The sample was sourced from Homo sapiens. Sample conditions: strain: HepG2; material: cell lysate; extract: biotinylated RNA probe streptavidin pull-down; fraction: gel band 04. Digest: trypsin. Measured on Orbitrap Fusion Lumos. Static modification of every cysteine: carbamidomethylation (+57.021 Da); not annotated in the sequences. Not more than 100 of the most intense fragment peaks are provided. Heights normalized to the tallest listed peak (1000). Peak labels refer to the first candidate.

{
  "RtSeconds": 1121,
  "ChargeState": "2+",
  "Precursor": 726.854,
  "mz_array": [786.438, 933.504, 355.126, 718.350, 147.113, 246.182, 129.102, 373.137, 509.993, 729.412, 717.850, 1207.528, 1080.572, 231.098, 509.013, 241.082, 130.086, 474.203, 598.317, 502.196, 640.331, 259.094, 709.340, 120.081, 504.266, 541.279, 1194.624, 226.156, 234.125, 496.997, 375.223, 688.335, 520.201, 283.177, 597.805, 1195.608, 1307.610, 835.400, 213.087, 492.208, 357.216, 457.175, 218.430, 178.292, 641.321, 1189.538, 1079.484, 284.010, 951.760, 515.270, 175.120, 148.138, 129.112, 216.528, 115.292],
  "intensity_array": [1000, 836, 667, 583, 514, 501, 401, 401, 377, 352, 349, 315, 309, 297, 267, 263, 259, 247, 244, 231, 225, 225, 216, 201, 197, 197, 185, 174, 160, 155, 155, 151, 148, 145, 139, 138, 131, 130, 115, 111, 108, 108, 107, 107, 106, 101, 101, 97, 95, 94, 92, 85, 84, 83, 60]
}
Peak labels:
147.113,y1
246.182,y2
375.223,y3
504.266,y4
729.412,y6
786.438,y7
933.504,y8
1080.572,y9
1194.624,y10
597.805,y10^2+
259.094,b2
373.137,b3
520.201,b4
1207.528,b10
129.102,y1-H2O
130.086,y1-NH3
357.216,y3-H2O
241.082,b2-H2O
355.126,b3-H2O
502.196,b4-H2O
1189.538,b10-H2O
231.098,a2
492.208,a4
717.850,parent-H2O^2+
718.350,parent-NH3^2+
226.156,int(PK)
283.177,int(GPK)
120.081,immonium F
Peptide matches:
1. EENFFGPKEEVK: 99%
Modifications: none; Calculated monoisotopic mass: 1451.6933 Da; Backbone bonds with an ion: 9 of 11; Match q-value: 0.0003; Species: Homo sapiens; Neutral mass: 1451.693 Da